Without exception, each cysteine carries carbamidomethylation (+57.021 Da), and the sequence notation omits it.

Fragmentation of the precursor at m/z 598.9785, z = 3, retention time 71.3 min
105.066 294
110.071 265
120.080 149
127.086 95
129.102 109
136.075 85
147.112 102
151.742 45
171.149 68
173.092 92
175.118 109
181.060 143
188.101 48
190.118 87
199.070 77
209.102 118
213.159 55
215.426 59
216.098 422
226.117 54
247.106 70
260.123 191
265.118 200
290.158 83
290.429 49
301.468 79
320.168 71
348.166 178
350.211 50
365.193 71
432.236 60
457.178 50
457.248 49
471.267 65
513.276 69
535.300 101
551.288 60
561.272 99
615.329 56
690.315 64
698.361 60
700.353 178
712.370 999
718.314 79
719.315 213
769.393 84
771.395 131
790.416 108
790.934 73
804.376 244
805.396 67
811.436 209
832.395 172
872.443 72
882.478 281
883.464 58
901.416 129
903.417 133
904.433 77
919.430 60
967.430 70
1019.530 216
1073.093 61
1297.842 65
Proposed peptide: SQFSVAGVHAVPGSPQAR - probable
Molecular formula: C78H123N25O24 | Monoisotopic mass: 1793.9173 Da | Mass error: -2.0 ppm | Explained intensity: 39% | Bond coverage: 8 of 17 | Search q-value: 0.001 | Measured neutral mass: 1793.914 Da
Peaks accounted for: 110.071 immonium H; 120.080 immonium F; 175.118 y1; 188.101 a2; 199.070 b2-17; 216.098 b2; 365.193 internal-AGVH; 471.267 y4; 551.288 y11-17(2+); 615.329 y6; 712.370 y7; 790.416 y16(2+); 811.436 y8; 882.478 y9; 1019.530 y10

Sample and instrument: The sample material stems from Sus scrofa domesticus. The protein sample was treated with trypsin for digestion. Fragmentation: HCD; instrument: Q Exactive HF.